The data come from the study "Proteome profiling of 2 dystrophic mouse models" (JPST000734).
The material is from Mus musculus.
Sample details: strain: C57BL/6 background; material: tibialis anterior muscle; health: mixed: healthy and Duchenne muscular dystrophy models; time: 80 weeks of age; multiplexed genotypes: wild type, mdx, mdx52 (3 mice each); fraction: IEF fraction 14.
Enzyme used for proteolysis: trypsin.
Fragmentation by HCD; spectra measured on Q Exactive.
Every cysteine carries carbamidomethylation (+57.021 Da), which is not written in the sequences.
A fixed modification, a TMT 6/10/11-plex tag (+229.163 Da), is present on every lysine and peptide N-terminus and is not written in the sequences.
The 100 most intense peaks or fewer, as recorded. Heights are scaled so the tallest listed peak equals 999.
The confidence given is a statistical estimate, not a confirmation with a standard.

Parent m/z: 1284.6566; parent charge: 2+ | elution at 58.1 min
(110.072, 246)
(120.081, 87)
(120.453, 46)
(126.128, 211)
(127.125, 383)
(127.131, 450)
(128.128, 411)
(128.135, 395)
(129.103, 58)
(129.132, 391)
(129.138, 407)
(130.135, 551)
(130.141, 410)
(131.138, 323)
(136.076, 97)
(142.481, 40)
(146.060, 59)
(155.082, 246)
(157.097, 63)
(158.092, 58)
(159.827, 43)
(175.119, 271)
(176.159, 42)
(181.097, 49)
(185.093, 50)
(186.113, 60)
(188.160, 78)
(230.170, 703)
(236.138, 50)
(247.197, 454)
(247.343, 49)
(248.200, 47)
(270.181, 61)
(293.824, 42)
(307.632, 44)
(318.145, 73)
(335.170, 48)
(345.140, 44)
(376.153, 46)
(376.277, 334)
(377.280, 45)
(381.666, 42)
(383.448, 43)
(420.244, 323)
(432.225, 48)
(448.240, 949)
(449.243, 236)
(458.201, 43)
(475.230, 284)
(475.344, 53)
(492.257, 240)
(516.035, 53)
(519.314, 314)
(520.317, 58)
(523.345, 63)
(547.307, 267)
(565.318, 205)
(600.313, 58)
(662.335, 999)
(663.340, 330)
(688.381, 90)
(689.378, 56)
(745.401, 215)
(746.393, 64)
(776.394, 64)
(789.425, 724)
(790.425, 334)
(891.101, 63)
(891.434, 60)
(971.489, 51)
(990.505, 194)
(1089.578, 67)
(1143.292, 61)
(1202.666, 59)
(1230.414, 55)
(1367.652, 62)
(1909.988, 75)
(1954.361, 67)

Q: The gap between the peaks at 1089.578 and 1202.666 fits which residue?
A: The step is 113.088; leucine or isoleucine (L/I) has residue mass 113.084 and matches it.

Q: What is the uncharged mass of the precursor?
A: 2567.299 Da, i.e. (m/z − 1.00728) × 2.

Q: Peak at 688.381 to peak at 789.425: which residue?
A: It works out to 101.044, which fits threonine (T) (residue mass 101.048).

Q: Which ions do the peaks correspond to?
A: 175.119 = y1, 492.257 = y4, 688.381 = y6, 789.425 = y7, 448.240 = b1, 547.307 = b2, 662.335 = b3, 891.434 = b5, 990.505 = b6, 1089.578 = b7, 1202.666 = b8, 158.092 = y1-NH3, 475.230 = y4-NH3, 420.244 = a1, 519.314 = a2, 155.082 = internal PG, 318.145 = internal PGY, 345.140 = internal DTQ, 376.153 = internal PYD, 136.076 = immonium Y, 230.170 = intact tag, 126.128 = reporter ion, 127.125 = reporter ion, 127.131 = reporter ion, 128.128 = reporter ion, 128.135 = reporter ion, 129.132 = reporter ion, 129.138 = reporter ion, 130.135 = reporter ion, 130.141 = reporter ion, 131.138 = reporter ion, 449.243 = b1 13C, 520.317 = a2 13C, 663.340 = b3 13C, 689.378 = y6 13C, 790.425 = y7 13C

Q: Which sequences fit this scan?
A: W(diox)VDTQVVLAMPYDTPVPGYR (probable)

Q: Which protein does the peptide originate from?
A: Glycogen phosphorylase, muscle form (Pygm, Q9WUB3), residues 216 to 235 (not unique: other genes encoding it, 1).

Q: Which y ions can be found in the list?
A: y1, y4, y6 and y7.